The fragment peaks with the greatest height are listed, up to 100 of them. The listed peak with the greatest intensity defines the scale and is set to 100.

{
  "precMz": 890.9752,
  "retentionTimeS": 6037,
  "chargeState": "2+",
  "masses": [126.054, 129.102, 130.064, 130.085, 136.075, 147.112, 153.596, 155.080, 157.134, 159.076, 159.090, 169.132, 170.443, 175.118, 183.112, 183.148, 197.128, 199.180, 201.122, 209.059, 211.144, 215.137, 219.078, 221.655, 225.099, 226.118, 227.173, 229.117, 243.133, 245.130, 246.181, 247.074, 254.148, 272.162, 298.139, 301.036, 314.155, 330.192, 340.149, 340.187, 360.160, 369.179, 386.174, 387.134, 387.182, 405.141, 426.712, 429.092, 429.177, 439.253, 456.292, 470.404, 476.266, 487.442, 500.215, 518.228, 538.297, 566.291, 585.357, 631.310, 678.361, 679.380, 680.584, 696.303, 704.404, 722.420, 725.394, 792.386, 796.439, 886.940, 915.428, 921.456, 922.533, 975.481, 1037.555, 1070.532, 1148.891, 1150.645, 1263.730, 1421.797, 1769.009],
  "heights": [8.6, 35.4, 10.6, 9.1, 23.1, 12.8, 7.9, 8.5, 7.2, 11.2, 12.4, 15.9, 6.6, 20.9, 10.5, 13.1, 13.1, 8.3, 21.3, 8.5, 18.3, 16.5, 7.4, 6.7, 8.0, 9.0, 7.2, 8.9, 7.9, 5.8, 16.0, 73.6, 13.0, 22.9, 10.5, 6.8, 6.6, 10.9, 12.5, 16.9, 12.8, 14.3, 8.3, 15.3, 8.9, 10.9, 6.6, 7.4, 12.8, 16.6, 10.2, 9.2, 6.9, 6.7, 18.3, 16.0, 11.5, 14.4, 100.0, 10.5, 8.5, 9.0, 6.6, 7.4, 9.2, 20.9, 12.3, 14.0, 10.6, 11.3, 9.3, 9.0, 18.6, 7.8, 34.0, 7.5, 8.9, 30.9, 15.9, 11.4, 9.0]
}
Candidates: {"MDISALIDSLHPLEVK": "high, 99%"}
Formula: C79H133N19O25S; Precursor mass error: -4.6 ppm; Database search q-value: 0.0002; Protein match: Phenylalanine--tRNA ligase alpha subunit (pheS, A0A0K2G826); Position in protein: 1-16; Order not fixed by the main ion series: M1-D2, S4-A5, S9-L10, P12-E14
Peak annotations:
y1-H2O: 129.10
y1-NH3: 130.09
y1: 147.11
a2: 219.08
y2: 246.18
b2: 247.07
internal ISA-H2O: 254.15
internal ISA: 272.16
internal PLE: 340.19
b3: 360.16
b4-H2O: 429.18
internal PLEV: 439.25
b5-H2O: 500.22
b5: 518.23
y5: 585.36
b6: 631.31
y6-H2O: 704.40
y6: 722.42
y8: 922.53
y9: 1037.56
y10: 1150.65
y11: 1263.73
y13: 1421.80

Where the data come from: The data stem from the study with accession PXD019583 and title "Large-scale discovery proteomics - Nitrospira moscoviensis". In terms of species, the sample is from Nitrospira moscoviensis. The sample: run type: fraction series; strain: M-1; genome: NZ_CP011801.1; material: cells; medium: NOB mineral salts medium with nitrite; setting: membrane bioreactor, steady state; extract: soluble protein fraction, high pH reversed-phase fractionated; fraction: high pH fraction 7. The digest was prepared with trypsin. The experiment used Q Exactive as its mass spectrometer.